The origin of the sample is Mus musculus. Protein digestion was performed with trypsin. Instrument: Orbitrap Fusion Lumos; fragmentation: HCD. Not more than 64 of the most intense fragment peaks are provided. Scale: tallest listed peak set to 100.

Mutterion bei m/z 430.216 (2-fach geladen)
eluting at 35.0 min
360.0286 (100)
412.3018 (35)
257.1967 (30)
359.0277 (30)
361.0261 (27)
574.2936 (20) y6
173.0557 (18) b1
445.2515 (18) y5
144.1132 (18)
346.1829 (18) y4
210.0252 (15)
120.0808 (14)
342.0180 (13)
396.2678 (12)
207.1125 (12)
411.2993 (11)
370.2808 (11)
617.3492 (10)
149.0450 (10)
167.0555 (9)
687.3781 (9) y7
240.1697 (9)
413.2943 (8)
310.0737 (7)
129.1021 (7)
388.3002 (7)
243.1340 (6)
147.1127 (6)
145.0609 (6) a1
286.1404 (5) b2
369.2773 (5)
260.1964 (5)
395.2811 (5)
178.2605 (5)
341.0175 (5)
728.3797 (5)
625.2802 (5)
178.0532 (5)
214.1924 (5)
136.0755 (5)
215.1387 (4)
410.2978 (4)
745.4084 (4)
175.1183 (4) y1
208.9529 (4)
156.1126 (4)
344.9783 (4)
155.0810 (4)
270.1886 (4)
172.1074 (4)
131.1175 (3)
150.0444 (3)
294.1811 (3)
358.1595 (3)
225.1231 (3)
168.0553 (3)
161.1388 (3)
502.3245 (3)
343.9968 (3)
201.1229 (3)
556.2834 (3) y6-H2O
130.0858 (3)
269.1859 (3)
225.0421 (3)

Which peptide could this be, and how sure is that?
[Carbamyl]-EIEVGGGR
Chance of being right: 90%

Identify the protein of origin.
Small ribosomal subunit protein eS7 (Rps7, P62082), residues 50 to 57.